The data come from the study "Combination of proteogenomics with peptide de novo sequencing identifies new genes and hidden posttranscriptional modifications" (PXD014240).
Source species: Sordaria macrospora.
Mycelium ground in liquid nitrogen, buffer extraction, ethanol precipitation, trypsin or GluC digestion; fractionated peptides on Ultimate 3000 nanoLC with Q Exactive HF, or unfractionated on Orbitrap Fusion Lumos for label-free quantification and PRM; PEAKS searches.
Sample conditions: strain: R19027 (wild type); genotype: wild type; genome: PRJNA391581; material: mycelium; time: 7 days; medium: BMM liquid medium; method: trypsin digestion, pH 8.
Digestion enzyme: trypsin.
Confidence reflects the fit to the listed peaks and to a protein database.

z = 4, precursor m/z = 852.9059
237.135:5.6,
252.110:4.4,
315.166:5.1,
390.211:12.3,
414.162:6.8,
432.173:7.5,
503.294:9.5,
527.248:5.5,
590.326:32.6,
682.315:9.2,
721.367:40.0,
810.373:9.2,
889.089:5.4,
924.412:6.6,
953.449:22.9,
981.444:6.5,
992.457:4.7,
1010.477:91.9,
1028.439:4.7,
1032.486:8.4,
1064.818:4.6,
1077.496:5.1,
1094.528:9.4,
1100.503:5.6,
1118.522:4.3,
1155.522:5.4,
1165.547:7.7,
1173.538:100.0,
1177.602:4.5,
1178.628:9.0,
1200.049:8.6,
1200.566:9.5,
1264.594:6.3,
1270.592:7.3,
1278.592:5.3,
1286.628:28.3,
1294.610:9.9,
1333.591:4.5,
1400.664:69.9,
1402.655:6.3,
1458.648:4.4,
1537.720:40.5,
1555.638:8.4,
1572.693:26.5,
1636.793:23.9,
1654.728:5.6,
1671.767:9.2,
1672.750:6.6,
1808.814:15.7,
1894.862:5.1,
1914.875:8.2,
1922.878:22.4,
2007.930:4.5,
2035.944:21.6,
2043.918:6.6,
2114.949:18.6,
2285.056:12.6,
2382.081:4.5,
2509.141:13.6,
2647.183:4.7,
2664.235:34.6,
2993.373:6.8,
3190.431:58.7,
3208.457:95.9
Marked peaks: 390.211 (y3), 503.294 (y4), 590.326 (y5), 721.367 (y6), 953.449 (y8), 1173.538 (y10), 1286.628 (y11), 1400.664 (y12), 1537.720 (y13), 1636.793 (y14), 1914.875 (y16), 2043.918 (y17), 2114.949 (y18), 2285.056 (y20), 2664.235 (y23), 2993.373 (y26), 3208.457 (y28), 315.166 (b3), 1010.477 (b9), 1118.522 (b20^2), 1200.049 (b21^2), 992.457 (y9-H2O), 1155.522 (y10-H2O), 810.373 (y14-NH3^2), 2509.141 (y22-H2O), 2647.183 (y23-NH3), 3190.431 (y28-H2O), 2382.081 (b21-NH3), 1270.592 (b23-NH3^2), 237.135 (int VH), 252.110 (int HN), 432.173 (int NTDT)
Proposed peptide: TVNTDTIHQNGLAEYDVHNLYGTMMSIQSR
Match confidence: secure, 99%
Monoisotopic mass: 3407.5874 Da; Explained intensity: 75%; Neutral mass: 3407.594 Da; Residues whose order the peaks leave open: T1-V2, D5-I7, H8-Q9, G11-L12, Y15-D16, T23-M24, Q28-R30